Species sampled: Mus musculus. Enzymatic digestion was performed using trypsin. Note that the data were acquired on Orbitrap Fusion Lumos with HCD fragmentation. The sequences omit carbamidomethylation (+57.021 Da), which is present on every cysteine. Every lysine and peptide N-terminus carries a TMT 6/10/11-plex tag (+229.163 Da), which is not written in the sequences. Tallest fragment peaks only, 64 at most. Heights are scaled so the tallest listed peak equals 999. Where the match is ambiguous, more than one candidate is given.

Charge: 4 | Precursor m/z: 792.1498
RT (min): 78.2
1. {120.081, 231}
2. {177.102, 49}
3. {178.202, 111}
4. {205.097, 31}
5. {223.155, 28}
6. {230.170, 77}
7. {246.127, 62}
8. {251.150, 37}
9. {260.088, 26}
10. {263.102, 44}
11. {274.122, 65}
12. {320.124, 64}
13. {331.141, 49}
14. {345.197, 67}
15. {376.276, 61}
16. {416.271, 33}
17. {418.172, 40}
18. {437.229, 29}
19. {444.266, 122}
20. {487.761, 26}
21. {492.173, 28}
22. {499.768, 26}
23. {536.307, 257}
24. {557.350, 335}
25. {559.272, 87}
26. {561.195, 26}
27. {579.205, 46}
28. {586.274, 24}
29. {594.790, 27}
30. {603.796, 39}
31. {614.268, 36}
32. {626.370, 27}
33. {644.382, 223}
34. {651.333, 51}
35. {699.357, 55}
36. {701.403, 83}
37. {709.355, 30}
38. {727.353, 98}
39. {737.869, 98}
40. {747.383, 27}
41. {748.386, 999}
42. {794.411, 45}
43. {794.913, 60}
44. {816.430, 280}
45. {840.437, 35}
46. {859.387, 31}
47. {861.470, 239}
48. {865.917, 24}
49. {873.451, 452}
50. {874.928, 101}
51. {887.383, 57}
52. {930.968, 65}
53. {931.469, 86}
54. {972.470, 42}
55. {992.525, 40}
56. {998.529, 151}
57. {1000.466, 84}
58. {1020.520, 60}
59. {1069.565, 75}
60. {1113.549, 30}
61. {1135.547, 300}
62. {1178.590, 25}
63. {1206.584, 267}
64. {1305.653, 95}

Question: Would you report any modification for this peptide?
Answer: Nope.

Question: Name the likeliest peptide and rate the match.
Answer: DVLSGDGFDAVICLGNSFAHLPDCK
ID confidence: 99%

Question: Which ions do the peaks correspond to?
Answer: 120.081: imm. F, 177.102: int. GF-CO, 205.097: int. GF, 223.155: int. HL-CO, 230.170: cleaved tag, 246.127: int. IC-CO, 251.150: int. HL, 260.088: int. SGD, 263.102: int. FD, 274.122: int. IC, 320.124: int. DGF, 331.141: int. CLG, 345.197: b1, 376.276: y1, 416.271: a2, 444.266: b2, 499.768: y6²⁺, 536.307: y2, 557.350: b3, 626.370: b4-H2O, 644.382: b4, 651.333: y3, 701.403: b5, 709.355: y10²⁺, 737.869: y11²⁺, 748.386: y4, 794.411: y12²⁺, 794.913: y12²⁺ M+1, 816.430: b6, 861.470: y5, 865.917: y13-NH3²⁺, 873.451: b7, 930.968: y14²⁺, 931.469: y14²⁺ M+1, 992.525: a8, 998.529: y6, 1020.520: b8, 1069.565: y7, 1135.547: b9, 1178.590: a10, 1206.584: b10, 1305.653: b11

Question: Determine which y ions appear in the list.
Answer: y1, y2, y3, y4, y5, y6, y7, y10, y11, y12 and y14.

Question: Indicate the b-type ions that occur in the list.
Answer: b1, b2, b3, b4, b5, b6, b7, b8, b9, b10 and b11.

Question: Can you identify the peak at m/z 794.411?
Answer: The peak at m/z 794.411 is the ion y12²⁺, which here means the last 12 residues (LGNSFAHLPDCK), charge 2+.

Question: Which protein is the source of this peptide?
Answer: Glycine N-methyltransferase (Gnmt, Q9QXF8), residues 124 to 148.